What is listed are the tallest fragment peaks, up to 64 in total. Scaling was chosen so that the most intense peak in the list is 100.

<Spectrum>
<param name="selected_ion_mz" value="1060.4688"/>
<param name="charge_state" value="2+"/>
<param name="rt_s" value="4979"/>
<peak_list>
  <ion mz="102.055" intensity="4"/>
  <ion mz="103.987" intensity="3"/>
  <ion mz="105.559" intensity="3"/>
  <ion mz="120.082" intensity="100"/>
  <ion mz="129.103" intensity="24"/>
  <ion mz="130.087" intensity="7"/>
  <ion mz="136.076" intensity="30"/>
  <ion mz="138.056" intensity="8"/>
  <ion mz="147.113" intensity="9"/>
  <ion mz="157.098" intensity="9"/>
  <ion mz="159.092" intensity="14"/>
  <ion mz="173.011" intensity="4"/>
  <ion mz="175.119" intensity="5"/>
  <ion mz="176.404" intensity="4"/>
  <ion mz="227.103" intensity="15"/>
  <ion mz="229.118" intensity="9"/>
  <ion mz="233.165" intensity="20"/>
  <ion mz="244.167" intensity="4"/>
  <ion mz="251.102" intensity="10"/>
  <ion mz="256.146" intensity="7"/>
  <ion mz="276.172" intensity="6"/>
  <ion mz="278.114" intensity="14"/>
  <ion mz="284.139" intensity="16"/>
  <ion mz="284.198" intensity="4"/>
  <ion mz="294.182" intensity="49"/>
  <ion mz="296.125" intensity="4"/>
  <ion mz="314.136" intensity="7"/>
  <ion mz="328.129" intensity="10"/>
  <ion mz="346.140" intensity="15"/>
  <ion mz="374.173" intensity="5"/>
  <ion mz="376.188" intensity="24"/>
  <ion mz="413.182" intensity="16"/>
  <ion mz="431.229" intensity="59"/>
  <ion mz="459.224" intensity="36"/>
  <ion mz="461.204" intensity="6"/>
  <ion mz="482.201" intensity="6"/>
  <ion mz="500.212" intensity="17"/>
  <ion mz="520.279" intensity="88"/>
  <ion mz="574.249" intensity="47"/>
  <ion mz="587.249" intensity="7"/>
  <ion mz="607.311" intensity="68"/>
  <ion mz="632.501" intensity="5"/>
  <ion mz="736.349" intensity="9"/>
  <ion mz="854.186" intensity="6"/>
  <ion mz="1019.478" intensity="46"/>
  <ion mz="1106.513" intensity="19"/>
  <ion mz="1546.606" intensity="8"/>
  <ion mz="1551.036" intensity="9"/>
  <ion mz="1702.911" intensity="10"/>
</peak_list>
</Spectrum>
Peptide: (pyro)-QSFIDYNYSPWESPEFK
Reliability: 99%
Lower-ranked matches: none
Modifications: cyclisation to pyroglutamate on the N-terminus | Calculated monoisotopic mass: 2118.9211 Da | Share of listed intensity explained: 87% | Bonds covered: 10 of 16 | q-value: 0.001 | From protein: V-type ATP synthase alpha chain (atpA, A0AA87NS60) | Measured neutral mass: 2118.923 Da | Order not shown by the fragments: Q1-F3, Y6-Y8, P10-W11, P14-E15
Fragment assignments:
102.055,imm. E
120.082,imm. F
129.103,y1-H2O
130.087,y1-NH3
136.076,imm. Y
147.113,y1
159.092,imm. W
227.103,internal PE
229.118,internal ID
251.102,internal YS
256.146,internal PW-CO
276.172,y2-H2O
278.114,internal YN
284.139,internal PW
294.182,y2
296.125,internal ESP-H2O
314.136,internal ESP
328.129,b3-H2O
346.140,b3
374.173,internal PEF
376.188,internal FID
413.182,internal PWE
431.229,a4
459.224,b4
461.204,internal SPEF
500.212,internal SPWE
520.279,y4
574.249,b5
607.311,y5
736.349,y6
1019.478,y8
1106.513,y9

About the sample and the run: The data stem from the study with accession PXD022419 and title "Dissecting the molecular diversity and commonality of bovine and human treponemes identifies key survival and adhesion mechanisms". Protein digestion was performed with trypsin. Instrument of acquisition: Q Exactive.